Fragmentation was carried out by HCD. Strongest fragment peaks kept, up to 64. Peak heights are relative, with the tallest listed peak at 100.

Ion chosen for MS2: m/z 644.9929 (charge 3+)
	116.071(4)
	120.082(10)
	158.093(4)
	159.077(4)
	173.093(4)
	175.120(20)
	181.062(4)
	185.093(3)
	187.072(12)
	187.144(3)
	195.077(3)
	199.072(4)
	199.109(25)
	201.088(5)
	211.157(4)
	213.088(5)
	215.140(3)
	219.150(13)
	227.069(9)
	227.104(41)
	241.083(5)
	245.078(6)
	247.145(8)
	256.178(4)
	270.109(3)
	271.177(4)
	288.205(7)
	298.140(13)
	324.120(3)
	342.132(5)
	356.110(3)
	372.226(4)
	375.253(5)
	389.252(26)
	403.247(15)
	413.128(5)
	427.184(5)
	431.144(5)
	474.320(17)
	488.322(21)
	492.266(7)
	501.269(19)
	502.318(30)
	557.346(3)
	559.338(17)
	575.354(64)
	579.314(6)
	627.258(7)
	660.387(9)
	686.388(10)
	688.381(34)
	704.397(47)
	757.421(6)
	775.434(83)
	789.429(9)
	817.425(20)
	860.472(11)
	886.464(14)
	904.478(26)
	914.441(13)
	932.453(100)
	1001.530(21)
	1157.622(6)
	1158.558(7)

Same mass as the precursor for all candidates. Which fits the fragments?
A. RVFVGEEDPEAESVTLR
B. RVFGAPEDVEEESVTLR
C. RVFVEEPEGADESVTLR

RVFVGEEDPEAESVTLR, option A.

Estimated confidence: very strong, 99%
Ion assignments: imm(F) at 120.082, y1-NH3 at 158.093, internal GE-CO at 159.077, internal EA-CO at 173.093, y1 at 175.120, internal DP-CO at 185.093, internal GE at 187.072, internal TL-CO at 187.144, internal PE-CO at 199.109, internal EA at 201.088, internal DP at 213.088, internal TL at 215.140, internal VF-CO at 219.150, internal ED-H2O at 227.069, internal PE at 227.104, internal ED at 245.078, internal VF at 247.145, b2 at 256.178, y2-NH3 at 271.177, y2 at 288.205, internal PEA at 298.140, internal EDP-H2O at 324.120, internal EDP at 342.132, y3-NH3 at 372.226, a3 at 375.253, y3 at 389.252, b3 at 403.247, internal PEAE at 427.184, internal GEED at 431.144, a4 at 474.320, y4 at 488.322, y9-H2O++ at 492.266, y9++ at 501.269, b4 at 502.318, y5-H2O at 557.346, b5 at 559.338, y5 at 575.354, a6 at 660.387, y6-H2O at 686.388, b6 at 688.381, y6 at 704.397, y7-H2O at 757.421, y7 at 775.434, a7 at 789.429, b7 at 817.425, y8-H2O at 886.464, y8 at 904.478, b8-H2O at 914.441, b8 at 932.453, y9 at 1001.530, b10 at 1158.558